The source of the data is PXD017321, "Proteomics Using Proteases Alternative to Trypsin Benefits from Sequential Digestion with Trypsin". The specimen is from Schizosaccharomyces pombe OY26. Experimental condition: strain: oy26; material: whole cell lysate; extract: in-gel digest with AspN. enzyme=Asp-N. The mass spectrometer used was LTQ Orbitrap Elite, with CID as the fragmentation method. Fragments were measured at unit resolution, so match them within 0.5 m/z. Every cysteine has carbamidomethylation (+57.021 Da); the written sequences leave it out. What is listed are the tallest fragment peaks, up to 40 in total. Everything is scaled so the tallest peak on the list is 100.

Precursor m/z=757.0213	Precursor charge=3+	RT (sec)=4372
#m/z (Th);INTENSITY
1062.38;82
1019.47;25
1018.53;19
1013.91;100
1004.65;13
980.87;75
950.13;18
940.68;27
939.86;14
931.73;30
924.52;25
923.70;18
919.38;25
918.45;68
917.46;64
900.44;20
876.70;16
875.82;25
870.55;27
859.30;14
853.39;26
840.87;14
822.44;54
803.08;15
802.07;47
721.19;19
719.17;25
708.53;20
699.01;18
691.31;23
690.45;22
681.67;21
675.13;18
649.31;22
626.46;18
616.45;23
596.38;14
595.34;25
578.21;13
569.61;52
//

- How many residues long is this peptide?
  Residues: 18.

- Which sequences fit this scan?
  - DKFQAMQACFQKHPEIYQ | 0.99

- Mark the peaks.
  y9^2: 595.34
y5: 649.31
b6: 721.19
b13-H2O^2: 802.07
y13^2: 840.87
y14^2: 875.82
y15^2: 939.86
b16^2: 980.87
y16^2: 1013.91
b17^2: 1062.38

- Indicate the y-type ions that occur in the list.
  y5, y9, y13, y14, y15 and y16.

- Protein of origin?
  Mitochondrial intermembrane space import and assembly protein 40 (mia40, P87059), residues 235 to 252.

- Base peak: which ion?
  The peak at m/z 1013.91 is y16^2: the last 16 residues (FQAMQACFQKHPEIYQ), charge 2+.

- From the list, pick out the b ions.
  b6, b16 and b17.